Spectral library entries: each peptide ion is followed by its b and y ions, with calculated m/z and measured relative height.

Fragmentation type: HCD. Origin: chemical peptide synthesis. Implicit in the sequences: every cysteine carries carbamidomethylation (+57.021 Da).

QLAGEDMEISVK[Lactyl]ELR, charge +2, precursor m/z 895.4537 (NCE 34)
175.119	100	y1
242.150	11	b2
288.203	23	y2
617.362	15	y4
803.462	26	y6
916.546	27	y7
1045.589	17	y8
1176.629	21	y9
1291.656	18	y10
1477.720	14	y12
1548.757	29	y13

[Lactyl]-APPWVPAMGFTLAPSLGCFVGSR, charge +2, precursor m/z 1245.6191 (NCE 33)
175.119	9	y1
241.118	41	b2
262.151	2	y2
319.172	11	y3
338.171	29	b3
418.241	3	y4
524.250	24	b4
565.309	4	y5
623.319	13	b5
782.361	2	y7
1568.789	9	y15
1925.929	100	b18

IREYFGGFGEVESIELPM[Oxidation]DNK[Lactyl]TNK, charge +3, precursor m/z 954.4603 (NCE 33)
147.113	6	y1
181.605	3	y3 2+
261.156	5	y2
270.192	2	b2
362.203	8	y3
399.235	1	b3
412.208	1	b7 2+
485.743	2	b8 2+
514.253	2	b9 2+
518.242	49	y8 2+
562.320	7	y4
574.784	7	y9 2+
578.775	11	b10 2+
628.309	6	b11 2+
676.362	14	y5
692.830	3	b12 2+
709.367	12	b5
736.346	5	b13 2+
766.388	5	b6
791.389	14	y6
823.410	9	b7
857.410	2	b15 2+
938.425	9	y7
962.478	2	b17 2+
970.478	19	b8
1027.500	13	b9
1035.478	100	y8
1148.562	21	y9
1150.541	3	y20 2+
1156.542	62	b10
1255.611	16	b11
1277.604	17	y10
1384.653	18	b12
1390.688	4	y11
1471.685	15	b13
1477.720	3	y12
1584.769	5	b14
1713.812	14	b15
1826.896	6	b16

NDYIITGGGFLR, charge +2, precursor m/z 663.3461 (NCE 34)
175.119	16	y1
230.077	39	b2
288.203	5	y2
393.140	84	b3
435.271	1	y3
492.293	3	y4
506.225	9	b4
549.314	5	y5
606.325	37	y11 2+
606.336	37	y6
707.383	72	y7
720.356	2	b6
820.468	100	y8
933.552	44	y9
1096.615	15	y10
1211.642	2	y11

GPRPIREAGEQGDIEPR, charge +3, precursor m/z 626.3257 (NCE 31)
155.081	6	b2
175.119	17	y1
257.653	1	y4 2+
272.172	100	y2
311.183	8	b3
315.166	1	y5 2+
339.214	2	b6 2+
401.214	3	y3
403.735	2	b7 2+
407.706	1	y7 2+
408.235	1	b4
439.254	1	b8 2+
467.764	1	b9 2+
514.298	23	y4
521.319	1	b5
532.286	9	b10 2+
596.315	1	b11 2+
624.826	1	b12 2+
629.325	2	y5
678.829	1	y12 2+
682.339	41	b13 2+
686.347	6	y6
735.371	1	y13 2+
738.881	7	b14 2+
783.897	10	y14 2+
803.403	76	b15 2+
814.405	6	y7
851.929	2	b16 2+
861.948	1	y15 2+
910.474	1	y16 2+
1000.469	2	y9
1071.506	1	y10